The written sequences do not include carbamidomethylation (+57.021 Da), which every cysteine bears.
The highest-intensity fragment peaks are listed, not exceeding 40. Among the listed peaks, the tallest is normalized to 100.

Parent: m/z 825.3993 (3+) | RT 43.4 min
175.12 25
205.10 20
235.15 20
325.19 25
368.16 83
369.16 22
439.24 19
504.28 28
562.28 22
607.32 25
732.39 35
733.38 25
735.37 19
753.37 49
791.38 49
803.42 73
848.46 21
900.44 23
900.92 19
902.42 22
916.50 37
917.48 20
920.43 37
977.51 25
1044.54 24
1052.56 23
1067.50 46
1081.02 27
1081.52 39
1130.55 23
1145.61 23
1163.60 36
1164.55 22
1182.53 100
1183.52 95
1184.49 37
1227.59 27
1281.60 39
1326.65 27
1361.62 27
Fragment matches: none
Assignment: not identified
Precursor neutral mass: 2473.176 Da

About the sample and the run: Origin (species): Homo sapiens. The sample: material: kidney biopsy, formalin-fixed paraffin-embedded; clinical group: focal segmental glomerulosclerosis (children). Protease for the digest: trypsin. Acquisition: HCD on Q Exactive HF.